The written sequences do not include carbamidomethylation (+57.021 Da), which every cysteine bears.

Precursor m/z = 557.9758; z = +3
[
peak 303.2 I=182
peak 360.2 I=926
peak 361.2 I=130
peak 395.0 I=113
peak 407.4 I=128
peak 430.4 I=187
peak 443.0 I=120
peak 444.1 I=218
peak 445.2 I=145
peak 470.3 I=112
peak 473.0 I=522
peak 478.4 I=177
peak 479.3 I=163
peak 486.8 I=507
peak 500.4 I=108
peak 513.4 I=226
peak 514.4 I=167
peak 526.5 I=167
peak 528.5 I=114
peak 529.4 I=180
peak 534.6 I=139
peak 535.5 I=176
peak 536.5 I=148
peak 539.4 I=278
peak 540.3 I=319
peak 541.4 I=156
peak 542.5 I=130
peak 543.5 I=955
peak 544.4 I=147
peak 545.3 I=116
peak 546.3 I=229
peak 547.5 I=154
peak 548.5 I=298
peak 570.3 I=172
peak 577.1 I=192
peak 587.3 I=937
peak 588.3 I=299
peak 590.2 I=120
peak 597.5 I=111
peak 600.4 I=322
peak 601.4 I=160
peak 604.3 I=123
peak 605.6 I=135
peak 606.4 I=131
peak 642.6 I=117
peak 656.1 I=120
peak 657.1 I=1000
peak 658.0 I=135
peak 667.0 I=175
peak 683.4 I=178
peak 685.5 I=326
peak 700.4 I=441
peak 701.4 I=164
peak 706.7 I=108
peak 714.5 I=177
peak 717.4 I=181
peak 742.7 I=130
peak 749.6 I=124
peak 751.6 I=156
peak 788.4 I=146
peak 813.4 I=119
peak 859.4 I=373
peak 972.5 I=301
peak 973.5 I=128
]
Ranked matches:
  VADW[Trp->Kynurenin]QIAAILNIGQR (85%)
  something unlisted (15%)
PTMs: oxidation to kynurenine on W4 | Calculated monoisotopic mass: 1670.9104 Da | Mass error: -2.9 ppm | Stretches of unproven order: V1-A2, D3-Q5
Assigned peaks: 657.1 is b12++, 543.5 is b10++, 587.3 is y5, 360.2 is y3, 486.8 is b9++, 700.4 is y6, 859.4 is b8, 685.5 is b13++, 600.4 is b11++, 972.5 is b9, 588.3 is y5 iso1, 430.4 is b8++, 303.2 is y2, 717.4 is b6, 683.4 is y6-NH3, 478.4 is y9++, 570.3 is y5-NH3, 701.4 is y6 iso1, 751.6 is y13++, 788.4 is b7, 361.2 is y3 iso1, 973.5 is b9 iso1, 407.4 is y7++, 749.6 is b14++, 604.3 is b5, 443.0 is y8++, 813.4 is y7, 395.0 is b7++

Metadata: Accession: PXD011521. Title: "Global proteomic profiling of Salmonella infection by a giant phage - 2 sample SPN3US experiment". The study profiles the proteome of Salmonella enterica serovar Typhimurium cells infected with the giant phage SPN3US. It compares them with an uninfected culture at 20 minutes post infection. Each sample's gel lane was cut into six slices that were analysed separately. Peptides were generated by digestion with trypsin. The mass spectrometer was LTQ Orbitrap Velos. Expect fragment mass errors of up to 0.5 m/z.